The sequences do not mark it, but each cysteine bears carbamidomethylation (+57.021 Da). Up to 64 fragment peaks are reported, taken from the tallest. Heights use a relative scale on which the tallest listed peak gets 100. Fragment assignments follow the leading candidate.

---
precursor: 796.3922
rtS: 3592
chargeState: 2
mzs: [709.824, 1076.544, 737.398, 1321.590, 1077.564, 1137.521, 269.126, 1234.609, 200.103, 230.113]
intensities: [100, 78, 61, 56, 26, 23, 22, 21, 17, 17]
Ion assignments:
* 1076.544 = y11
* 737.398 = y7
* 269.126 = b3-H2O
* 1234.609 = y13
* 200.103 = b2
* 230.113 = internal-SAA
Plausible peptides:
#1 AQSAASPGGQPPSPSPR (prob. 0.90)
Modified residues: none
Explained intensity: 51%
Backbone bonds with an ion: 4 of 16
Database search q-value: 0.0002
From protein: cGMP-dependent protein kinase egl-4 (egl-4, O76360)

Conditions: The sample was taken from Caenorhabditis elegans. Sample conditions: material: whole animals, neuronal proteins labelled by TurboID; genotype: pan-neuronal pkc-1(A160E) gain of function; pan-neuronal TurboID; time: young adult; extract: streptavidin-enriched proteins, total peptides. Proteolytic enzyme: trypsin. Mass spectrometer: Q Exactive HF. Fragmentation method: HCD.